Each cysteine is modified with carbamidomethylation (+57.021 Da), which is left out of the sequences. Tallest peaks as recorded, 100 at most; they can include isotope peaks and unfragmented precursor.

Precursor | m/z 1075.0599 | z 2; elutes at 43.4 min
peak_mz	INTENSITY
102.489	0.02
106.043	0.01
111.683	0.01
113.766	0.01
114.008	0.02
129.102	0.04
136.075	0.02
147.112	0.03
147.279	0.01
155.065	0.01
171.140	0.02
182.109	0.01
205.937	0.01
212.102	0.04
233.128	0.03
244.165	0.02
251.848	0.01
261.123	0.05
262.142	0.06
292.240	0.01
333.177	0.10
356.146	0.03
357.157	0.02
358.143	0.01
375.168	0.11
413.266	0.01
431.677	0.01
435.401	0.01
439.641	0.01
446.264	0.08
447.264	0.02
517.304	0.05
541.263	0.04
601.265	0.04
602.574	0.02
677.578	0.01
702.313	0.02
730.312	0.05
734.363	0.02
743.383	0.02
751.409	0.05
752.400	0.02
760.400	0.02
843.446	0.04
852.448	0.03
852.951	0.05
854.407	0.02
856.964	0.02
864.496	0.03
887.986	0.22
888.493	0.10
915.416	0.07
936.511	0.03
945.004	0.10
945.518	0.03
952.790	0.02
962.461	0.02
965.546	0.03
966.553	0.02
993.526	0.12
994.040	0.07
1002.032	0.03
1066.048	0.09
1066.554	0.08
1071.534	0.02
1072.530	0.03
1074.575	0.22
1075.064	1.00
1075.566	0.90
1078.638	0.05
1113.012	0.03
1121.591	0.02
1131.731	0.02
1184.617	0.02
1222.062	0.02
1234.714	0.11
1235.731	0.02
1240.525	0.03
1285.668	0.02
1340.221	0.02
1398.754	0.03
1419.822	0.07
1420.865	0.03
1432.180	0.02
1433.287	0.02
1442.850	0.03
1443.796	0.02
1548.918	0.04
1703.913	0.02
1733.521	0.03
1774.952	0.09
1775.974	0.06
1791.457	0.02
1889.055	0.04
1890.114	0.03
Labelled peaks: {"147.112": "y1 +K", "262.142": "y2 +D", "333.177": "y3 +A", "446.264": "y4 +L", "517.304": "y5 +A", "751.409": "y7 +SF", "864.496": "y8 +L", "965.546": "y9 +T", "1078.638": "y10 +L", "1234.714": "y12 +GV", "1419.822": "y14 +GK", "1774.952": "y17 +PEE", "887.986": "y17^2+", "945.004": "y18^2+ +N", "993.526": "y19^2+ +P", "261.123": "b2 +YP", "375.168": "b3 +N", "601.265": "b5 +PE", "730.312": "b6 +E", "915.416": "b8 +GK", "1071.534": "b10 +GV", "1184.617": "b11 +L", "1285.668": "b12 +T", "1398.754": "b13 +L", "743.383": "b14^2+ +S", "852.448": "b16^2+ +FA", "1002.032": "b19^2+ +LAD", "129.102": "y1-18", "734.363": "y7-17", "936.511": "y18-17^2+", "357.157": "b3-18", "358.143": "b3-17", "843.446": "b16-18^2+", "233.128": "a2", "702.313": "a6", "1066.048": "parent-18^2+", "1075.064": "parent^2+", "212.102": "internal PN", "356.146": "internal PEE", "541.263": "internal PEEGK", "136.075": "Y immonium", "447.264": "y4 isotope", "852.951": "b16^2+ isotope", "888.493": "y17^2+ isotope", "966.553": "y9 isotope", "1066.554": "parent-18^2+ isotope", "1072.530": "b10 isotope", "1075.566": "parent^2+ isotope"}
Putative peptide: YPNPEEGKGVLTLSFALADK
Chance of being right: 99%
Runners-up: -
Mods: none; Chemical formula: C98H153N23O31; Calculated monoisotopic mass: 2148.1103 Da; Precursor error: -2.3 ppm; Explained intensity: 78%; Backbone bonds with an ion: 16 of 19; Taxon: Homo sapiens; Measured neutral mass: 2148.105 Da

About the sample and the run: This one is from Homo sapiens. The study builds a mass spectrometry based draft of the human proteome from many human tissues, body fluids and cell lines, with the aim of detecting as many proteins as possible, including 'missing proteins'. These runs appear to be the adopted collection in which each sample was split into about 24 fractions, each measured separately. Protease for the digest: trypsin. The experiment used HCD for fragmentation.